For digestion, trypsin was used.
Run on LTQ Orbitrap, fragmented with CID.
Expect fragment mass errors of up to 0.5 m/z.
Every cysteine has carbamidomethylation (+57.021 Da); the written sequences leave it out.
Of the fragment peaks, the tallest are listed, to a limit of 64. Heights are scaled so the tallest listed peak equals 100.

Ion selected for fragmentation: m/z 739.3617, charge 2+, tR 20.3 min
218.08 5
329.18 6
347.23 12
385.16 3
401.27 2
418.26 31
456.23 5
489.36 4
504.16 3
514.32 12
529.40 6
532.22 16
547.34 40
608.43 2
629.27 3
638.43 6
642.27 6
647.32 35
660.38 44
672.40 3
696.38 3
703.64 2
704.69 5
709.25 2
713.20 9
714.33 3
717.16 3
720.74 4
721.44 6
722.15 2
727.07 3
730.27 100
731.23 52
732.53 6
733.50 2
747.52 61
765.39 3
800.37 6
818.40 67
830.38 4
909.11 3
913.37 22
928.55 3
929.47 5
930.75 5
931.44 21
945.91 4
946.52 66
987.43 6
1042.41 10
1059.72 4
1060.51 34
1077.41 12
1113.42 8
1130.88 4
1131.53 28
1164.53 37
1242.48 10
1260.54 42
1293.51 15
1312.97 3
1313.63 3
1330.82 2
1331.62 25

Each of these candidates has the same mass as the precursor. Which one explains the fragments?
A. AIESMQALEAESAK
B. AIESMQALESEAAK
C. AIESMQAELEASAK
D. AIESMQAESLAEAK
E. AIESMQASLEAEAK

(E)
A count of matched b and y ions gives 15 for A, 17 for B, 15 for C, 19 for D and 21 for E.

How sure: 99%
Peak annotations: y2 at 218.08, y3-H2O at 329.18, y3 at 347.23, y4 at 418.26, a5 at 504.16, b5-H2O at 514.32, b5 at 532.22, y5 at 547.34, y12^2 at 647.32, y6 at 660.38, b7-H2O at 713.20, parent-H2O^2 at 730.27, y7 at 747.52, y8 at 818.40, b9-H2O at 913.37, y9-H2O at 928.55, y9-NH3 at 929.47, b9 at 931.44, y9 at 946.52, b10-H2O at 1042.41, b10 at 1060.51, y10 at 1077.41, b11-H2O at 1113.42, b11 at 1131.53, y11 at 1164.53, b12-H2O at 1242.48, b12 at 1260.54, y12 at 1293.51, b13-H2O at 1313.63, b13 at 1331.62